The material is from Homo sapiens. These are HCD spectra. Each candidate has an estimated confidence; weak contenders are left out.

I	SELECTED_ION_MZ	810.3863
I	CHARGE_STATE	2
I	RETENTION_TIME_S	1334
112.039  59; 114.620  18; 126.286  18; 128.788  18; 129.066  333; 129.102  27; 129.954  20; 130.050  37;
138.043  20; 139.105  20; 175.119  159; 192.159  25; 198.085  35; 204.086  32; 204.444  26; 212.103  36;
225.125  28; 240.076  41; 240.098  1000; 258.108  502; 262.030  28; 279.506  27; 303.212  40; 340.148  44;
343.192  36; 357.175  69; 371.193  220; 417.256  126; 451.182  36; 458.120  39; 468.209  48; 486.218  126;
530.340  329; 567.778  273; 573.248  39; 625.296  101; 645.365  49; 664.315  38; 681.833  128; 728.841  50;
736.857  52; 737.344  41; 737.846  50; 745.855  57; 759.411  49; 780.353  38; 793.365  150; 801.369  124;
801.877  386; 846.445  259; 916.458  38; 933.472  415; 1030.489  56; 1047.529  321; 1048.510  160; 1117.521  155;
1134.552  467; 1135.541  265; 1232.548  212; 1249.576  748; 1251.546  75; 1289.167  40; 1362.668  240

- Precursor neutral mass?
  1618.758 Da, from (m/z − 1.00728) × 2.

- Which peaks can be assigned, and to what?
  b1	130.050
y1	175.119
b2-18	240.098
b2	258.108
y2	303.212
a3	343.192
int. QLD	357.175
b3	371.193
y3	417.256
b4-18	468.209
b4	486.218
y4	530.340
y10^2	567.778
b5	573.248
y11^2	625.296
y5	645.365
y12^2	681.833
y13-18^2	736.857
y13-17^2	737.344
y13-17^2 isotope	737.846
y13^2	745.855
y6	759.411
precursor-18^2	801.369
precursor-17^2	801.877
y7	846.445
y8-17	916.458
y8	933.472
y9-17	1030.489
y9	1047.529
y10-17	1117.521
y10	1134.552
y11-17	1232.548
y11	1249.576
y12	1362.668

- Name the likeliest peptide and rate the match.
  1. [+42.0106]-SQLDSNSSNDINKR (99%)

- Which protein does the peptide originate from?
  SPARC-related modular calcium-binding protein 1 (SMOC1, Q9H4F8), residues 369 to 382.

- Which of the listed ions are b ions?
  b1, b2, b3, b4 and b5.

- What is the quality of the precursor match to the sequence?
  The mass error is +2.1 ppm, as the calculated m/z is 810.3846.

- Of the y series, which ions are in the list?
  y1, y2, y3, y4, y5, y6, y7, y8, y9, y10, y11, y12 and y13.